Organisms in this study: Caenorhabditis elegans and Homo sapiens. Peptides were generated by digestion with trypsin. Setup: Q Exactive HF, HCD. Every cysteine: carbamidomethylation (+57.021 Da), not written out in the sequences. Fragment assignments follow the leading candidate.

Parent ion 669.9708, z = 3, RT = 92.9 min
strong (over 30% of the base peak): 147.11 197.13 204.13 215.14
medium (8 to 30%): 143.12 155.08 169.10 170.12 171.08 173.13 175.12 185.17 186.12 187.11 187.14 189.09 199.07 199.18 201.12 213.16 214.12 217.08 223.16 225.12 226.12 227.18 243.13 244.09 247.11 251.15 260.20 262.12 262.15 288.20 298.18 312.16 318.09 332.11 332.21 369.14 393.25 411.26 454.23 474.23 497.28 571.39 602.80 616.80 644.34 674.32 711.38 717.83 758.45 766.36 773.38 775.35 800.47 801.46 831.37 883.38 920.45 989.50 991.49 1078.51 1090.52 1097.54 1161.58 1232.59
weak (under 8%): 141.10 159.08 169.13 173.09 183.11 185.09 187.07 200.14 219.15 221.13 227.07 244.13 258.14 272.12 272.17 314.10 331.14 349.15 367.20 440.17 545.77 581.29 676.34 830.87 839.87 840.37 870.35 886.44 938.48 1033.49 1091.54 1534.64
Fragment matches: y1 = 147.11, y2 = 204.13, y3 = 367.20, y4 = 454.23, y7 = 886.44, y9 = 1090.52, y9^2+ = 545.77, y10 = 1161.58, y10^2+ = 581.29, y11 = 1232.59, y11^2+ = 616.80, y12^2+ = 674.32, y13^2+ = 717.83, y14^2+ = 775.35, y15^2+ = 839.87, y16^2+ = 883.38, b2 = 243.13, y2-18 = 186.12, y2-17 = 187.11, y14-18^2+ = 766.36, y15-18^2+ = 830.87, y15-17^2+ = 831.37, b2-18 = 225.12, b3-18 = 312.16, a2 = 215.14, internal-SED-18 = 314.10, internal-DSD = 318.09, internal-SED = 332.11, y15^2+ iso1 = 840.37
Plausible peptides:
1. EISEDSDAAGFRFESYGK (confident)
PTMs: none | Calculated mass: 2006.8858 Da | Precursor error: +2.4 ppm | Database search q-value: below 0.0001 | From protein: Neuroglian (sax-7, Q53U87) | Protein positions: 293-310 | Precursor neutral mass: 2006.891 Da